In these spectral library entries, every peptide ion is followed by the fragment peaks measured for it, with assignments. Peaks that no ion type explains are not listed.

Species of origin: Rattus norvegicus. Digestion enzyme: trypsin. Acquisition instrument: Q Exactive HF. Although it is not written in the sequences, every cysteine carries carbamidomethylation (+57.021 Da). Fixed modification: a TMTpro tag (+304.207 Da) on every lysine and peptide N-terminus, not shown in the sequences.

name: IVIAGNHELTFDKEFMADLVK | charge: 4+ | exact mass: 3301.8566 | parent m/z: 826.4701
│ m/z │ Rel. Int. │ Annotation │
│ 110.071 │ 765 │ imm. H │
│ 120.081 │ 164 │ imm. F │
│ 305.215 │ 139 │ intact tag │
│ 390.304 │ 70 │ a1 │
│ 418.299 │ 222 │ b1 │
│ 451.320 │ 660 │ y1 │
│ 517.368 │ 259 │ b2 │
│ 550.389 │ 339 │ y2 │
│ 630.453 │ 272 │ b3 │
│ 663.473 │ 292 │ y3 │
│ 676.897 │ 69 │ b10^2 │
│ 701.489 │ 187 │ b4 │
│ 758.510 │ 172 │ b5 │
│ 778.500 │ 261 │ y4 │
│ 844.559 │ 101 │ a6 │
│ 849.538 │ 286 │ y5 │
│ 872.553 │ 762 │ b6 │
│ 980.581 │ 171 │ y6 │
│ 981.617 │ 295 │ a7 │
│ 1009.612 │ 434 │ b7 │
│ 1110.660 │ 205 │ a8 │
│ 1121.629 │ 153 │ b8-17 │
│ 1127.649 │ 126 │ y7 │
│ 1138.655 │ 999 │ b8 │
│ 1251.740 │ 347 │ b9 │
│ 1334.777 │ 246 │ b10-18 │
│ 1614.886 │ 191 │ b12 │
│ 1688.992 │ 225 │ y9 │
│ 1804.019 │ 164 │ y10 │
│ 1951.088 │ 242 │ y11 │
│ 2029.172 │ 77 │ b13-18 │
│ 2047.187 │ 124 │ b13 │
│ 2052.140 │ 425 │ y12 │
│ 2158.206 │ 74 │ b14-18 │
│ 2165.219 │ 462 │ y13 │
│ 2176.230 │ 350 │ b14 │
│ 2294.263 │ 276 │ y14 │
│ 2305.278 │ 85 │ b15-18 │
│ 2323.298 │ 254 │ b15 │
│ 2431.322 │ 123 │ y15 │
│ 2454.333 │ 166 │ b16 │
│ 2525.377 │ 122 │ b17 │
│ 2622.381 │ 205 │ b18-18 │
│ 2640.402 │ 501 │ b18 │
│ 2753.490 │ 103 │ b19 │
Estimated confidence: 0.99